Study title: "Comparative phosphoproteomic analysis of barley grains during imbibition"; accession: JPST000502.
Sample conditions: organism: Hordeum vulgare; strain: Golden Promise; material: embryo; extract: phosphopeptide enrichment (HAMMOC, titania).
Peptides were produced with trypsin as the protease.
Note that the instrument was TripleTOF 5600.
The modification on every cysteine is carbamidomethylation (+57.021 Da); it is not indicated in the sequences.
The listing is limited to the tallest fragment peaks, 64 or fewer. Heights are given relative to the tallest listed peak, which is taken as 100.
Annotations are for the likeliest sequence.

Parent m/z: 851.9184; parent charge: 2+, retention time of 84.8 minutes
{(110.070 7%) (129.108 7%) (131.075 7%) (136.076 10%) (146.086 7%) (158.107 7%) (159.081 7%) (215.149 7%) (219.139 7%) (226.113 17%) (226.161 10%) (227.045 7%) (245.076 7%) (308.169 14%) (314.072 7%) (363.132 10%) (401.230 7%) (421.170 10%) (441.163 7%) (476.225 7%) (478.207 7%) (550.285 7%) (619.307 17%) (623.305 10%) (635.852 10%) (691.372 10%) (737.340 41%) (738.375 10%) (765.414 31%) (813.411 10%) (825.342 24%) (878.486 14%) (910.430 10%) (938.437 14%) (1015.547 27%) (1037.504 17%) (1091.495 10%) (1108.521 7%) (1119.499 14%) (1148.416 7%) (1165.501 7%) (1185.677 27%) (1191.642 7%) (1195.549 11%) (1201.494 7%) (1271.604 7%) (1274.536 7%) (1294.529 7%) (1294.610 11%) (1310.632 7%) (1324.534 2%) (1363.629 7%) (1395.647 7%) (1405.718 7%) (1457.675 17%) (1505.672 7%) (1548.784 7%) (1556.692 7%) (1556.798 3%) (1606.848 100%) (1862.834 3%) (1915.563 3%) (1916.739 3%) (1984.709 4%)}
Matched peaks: y6 at 765.414 | y7 at 878.486 | y8 at 1015.547 | y10 at 1185.677 | b8 at 825.342 | b9 at 938.437 | b10 at 1037.504 | b12 at 1294.610 | b13 at 1457.675 | b14 at 1556.692 | a2 at 159.081 | a9 at 910.430 | Imm-H at 110.070 | Imm-Y at 136.076
Leading candidate: GEDSEGLHIVQEYVK (near certain, 98%)
Modified residues: none
Formula: C74H115N19O27
Calculated mass: 1701.8210 Da
Precursor error: +0.7 ppm
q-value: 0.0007
Termini: one end was not made by the enzyme
Residues whose order the peaks leave open: G1-E5, G6-L7, Q11-E12